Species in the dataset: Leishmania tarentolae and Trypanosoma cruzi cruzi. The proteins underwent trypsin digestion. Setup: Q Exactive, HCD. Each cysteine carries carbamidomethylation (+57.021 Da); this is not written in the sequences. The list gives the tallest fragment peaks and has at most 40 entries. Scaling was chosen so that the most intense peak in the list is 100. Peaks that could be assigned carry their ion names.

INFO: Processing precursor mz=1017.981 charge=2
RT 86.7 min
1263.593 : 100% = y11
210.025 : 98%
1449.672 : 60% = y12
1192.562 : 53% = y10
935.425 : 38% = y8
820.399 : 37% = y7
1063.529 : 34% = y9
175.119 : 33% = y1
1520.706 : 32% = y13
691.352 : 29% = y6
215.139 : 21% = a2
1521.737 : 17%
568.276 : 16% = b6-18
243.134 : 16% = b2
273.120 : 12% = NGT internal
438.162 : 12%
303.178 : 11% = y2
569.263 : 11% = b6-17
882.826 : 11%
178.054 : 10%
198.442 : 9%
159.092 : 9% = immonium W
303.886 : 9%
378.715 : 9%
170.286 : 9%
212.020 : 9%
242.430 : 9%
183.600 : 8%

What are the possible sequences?
LENGTAWAEKDEGMSLQR - almost certain

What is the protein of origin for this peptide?
Uncharacterized protein (LtaPh_1912651, A0A640KEC3, Leishmania tarentolae), residues 758 to 775.

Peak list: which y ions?
y1, y2, y6, y7, y8, y9, y10, y11, y12 and y13.

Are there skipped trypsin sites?
1 missed: after K10.